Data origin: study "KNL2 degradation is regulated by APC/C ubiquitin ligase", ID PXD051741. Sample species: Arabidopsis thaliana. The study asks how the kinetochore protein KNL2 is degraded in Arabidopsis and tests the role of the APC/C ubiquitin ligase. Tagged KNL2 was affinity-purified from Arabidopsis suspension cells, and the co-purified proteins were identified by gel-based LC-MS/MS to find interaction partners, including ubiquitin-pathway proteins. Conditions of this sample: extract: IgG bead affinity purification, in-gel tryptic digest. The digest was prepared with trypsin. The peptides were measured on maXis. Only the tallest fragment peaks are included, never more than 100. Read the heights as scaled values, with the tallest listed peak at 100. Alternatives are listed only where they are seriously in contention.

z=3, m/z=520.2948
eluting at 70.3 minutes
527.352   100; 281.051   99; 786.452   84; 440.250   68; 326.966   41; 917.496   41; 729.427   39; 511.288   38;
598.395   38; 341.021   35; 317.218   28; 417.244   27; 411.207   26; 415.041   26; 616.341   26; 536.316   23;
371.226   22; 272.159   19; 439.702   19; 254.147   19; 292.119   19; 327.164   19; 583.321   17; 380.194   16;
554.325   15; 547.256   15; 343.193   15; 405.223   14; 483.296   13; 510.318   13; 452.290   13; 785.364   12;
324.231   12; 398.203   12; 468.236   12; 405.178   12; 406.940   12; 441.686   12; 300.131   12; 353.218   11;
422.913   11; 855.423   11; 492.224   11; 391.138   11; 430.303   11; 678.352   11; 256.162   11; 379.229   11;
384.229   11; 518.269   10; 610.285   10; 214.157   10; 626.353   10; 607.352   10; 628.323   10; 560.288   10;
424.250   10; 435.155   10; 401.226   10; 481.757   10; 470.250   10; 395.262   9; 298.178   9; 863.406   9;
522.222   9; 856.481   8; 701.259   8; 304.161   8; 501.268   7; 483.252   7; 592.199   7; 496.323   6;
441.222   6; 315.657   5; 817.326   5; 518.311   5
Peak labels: 317.218 -> y3; 430.303 -> y4; 527.352 -> y5; 598.395 -> y6; 729.427 -> y7; 786.452 -> y8; 917.496 -> y9; 272.159 -> b3; 343.193 -> b4; 254.147 -> b3-H2O; 511.288 -> b6-H2O; 371.226 -> internal-LASV; 395.262 -> internal-APIL
Match: SALASVIMGMAPILGK (near certain)
Modified residues: none; Molecular formula: C69H123N17O19S2; Calculated mass: 1557.8623 Da; Precursor mass error: +0.2 ppm; Backbone bonds with an ion: 9 of 15; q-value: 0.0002; Protein match: Serine/threonine-protein phosphatase 2A 65 kDa regulatory subunit A alpha isoform (PP2AA1, Q38845); Location: 337-352; Taxon: Arabidopsis thaliana; Neutral mass: 1557.863 Da; Order not fixed by the main ion series: S1-L3, S5-I7, L14-K16